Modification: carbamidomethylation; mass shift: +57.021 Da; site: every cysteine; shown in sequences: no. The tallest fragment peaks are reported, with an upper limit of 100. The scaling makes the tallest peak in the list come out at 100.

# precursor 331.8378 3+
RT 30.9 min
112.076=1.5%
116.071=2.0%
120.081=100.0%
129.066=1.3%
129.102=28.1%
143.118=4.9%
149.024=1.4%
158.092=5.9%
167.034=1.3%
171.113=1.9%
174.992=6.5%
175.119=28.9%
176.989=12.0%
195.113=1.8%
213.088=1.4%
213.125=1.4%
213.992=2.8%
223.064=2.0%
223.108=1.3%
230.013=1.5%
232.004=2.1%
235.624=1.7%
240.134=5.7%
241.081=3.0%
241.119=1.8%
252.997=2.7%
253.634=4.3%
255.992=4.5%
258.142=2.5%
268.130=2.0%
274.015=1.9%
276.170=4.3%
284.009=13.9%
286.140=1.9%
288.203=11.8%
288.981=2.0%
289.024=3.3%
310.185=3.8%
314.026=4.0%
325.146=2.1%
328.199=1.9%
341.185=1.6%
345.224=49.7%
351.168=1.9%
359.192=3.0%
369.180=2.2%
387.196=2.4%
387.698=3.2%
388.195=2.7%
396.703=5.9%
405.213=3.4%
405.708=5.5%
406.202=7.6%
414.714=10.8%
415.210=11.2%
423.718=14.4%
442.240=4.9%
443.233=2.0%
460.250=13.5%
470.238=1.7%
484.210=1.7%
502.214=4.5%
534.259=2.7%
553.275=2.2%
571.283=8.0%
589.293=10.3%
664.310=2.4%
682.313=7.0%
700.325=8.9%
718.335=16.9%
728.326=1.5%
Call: FKEEDGLR [99%]
Mods: none
Elemental formula: C43H68N12O15
Calculated mass: 992.4927 Da
Precursor mass error: -1.1 ppm
Intensity explained: 64%
Protein's organism: Homo sapiens
Residues the ladder does not order: none
Peak annotations: y1 = 175.119; y2 = 288.203; y3 = 345.224; y4 = 460.250; y5 = 589.293; y6 = 718.335; y7 2+ = 423.718; b2 = 276.170; b3 = 405.213; b4 = 534.259; b5 2+ = 325.146; y1-NH3 = 158.092; y3-NH3 = 328.199; y4-H2O = 442.240; y5-H2O = 571.283; y6-H2O = 700.325; y7-H2O 2+ = 414.714; internal GL-CO = 143.118; internal GL = 171.113; internal KE-H2O = 240.134; internal KE = 258.142; internal DGL = 286.140; internal KEED = 502.214; F immonium = 120.081

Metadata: The sample was sourced from Homo sapiens. Fragmentation technique: HCD.